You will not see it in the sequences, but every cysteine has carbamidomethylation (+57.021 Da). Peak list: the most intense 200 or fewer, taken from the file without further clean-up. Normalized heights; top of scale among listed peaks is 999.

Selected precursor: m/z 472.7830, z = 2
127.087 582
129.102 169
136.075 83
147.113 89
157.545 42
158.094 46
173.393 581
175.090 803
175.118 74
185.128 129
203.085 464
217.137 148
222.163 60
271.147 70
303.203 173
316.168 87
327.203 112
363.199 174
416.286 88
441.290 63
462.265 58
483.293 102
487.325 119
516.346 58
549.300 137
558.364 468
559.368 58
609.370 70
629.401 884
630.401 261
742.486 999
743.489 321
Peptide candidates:
- AMLAAALGVK (prob. 99%)
PTMs: none | Formula: C42H77N11O11S | Theoretical neutral mass: 943.5525 Da | Mass error: -1.1 ppm | Organism: Ferrimicrobium acidiphilum | Residues whose order the peaks leave open: A1-M2, G8-V9
Fragment assignments: 742.486 y8, 629.401 y7, 175.090 a2, 558.364 y6, 203.085 b2, 743.489 y8 iso1, 630.401 y7 iso1, 303.203 y3, 129.102 y1-18, 185.128 internal LA, 487.325 y5, 327.203 internal LAAA, 147.113 y1, 416.286 y4, 316.168 b3, 559.368 y6 iso1

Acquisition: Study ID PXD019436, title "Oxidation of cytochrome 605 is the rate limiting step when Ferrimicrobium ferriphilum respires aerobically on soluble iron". Material from Ferrimicrobium acidiphilum DSM 19497 was analysed. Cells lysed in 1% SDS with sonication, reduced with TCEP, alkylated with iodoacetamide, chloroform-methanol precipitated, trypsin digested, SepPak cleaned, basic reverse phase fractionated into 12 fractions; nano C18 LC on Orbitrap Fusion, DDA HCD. Sample conditions: run type: fraction series; strain: DSM 19497; material: cells; fraction: basic reverse phase fraction 01. Protein cleavage by trypsin. Instrument: Orbitrap Fusion; fragmentation: HCD.